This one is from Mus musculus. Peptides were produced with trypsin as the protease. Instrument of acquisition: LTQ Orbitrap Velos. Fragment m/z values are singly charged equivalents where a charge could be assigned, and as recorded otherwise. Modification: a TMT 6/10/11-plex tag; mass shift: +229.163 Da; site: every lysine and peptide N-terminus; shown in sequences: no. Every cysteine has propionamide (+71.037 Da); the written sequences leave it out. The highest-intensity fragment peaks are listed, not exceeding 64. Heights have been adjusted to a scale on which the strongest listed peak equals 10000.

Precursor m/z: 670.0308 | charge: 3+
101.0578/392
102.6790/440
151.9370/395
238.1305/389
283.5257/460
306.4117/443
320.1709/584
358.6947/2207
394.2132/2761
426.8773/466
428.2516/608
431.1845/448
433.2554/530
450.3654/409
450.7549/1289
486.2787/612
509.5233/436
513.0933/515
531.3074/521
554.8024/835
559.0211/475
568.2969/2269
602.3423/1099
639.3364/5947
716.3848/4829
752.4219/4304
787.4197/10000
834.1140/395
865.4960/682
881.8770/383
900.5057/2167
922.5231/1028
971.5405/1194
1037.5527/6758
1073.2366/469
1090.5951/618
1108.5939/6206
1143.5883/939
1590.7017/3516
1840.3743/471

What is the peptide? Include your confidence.
1. VDSANALAN(deam)GLIAGGHAAR | 99%

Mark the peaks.
787.4197 = b6; 1037.5527 = y11; 1108.5939 = y12; 639.3364 = y7; 716.3848 = b5; 752.4219 = y8; 568.2969 = y6; 900.5057 = b7; 971.5405 = b8; 602.3423 = b4; 922.5231 = y10; 1143.5883 = b10; 554.8024 = y12++; 865.4960 = y9; 320.1709 = y7++; 433.2554 = y9++; 531.3074 = b3

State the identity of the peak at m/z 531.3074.
m/z 531.3074 is b3: the first 3 residues (VDS), charge 1+.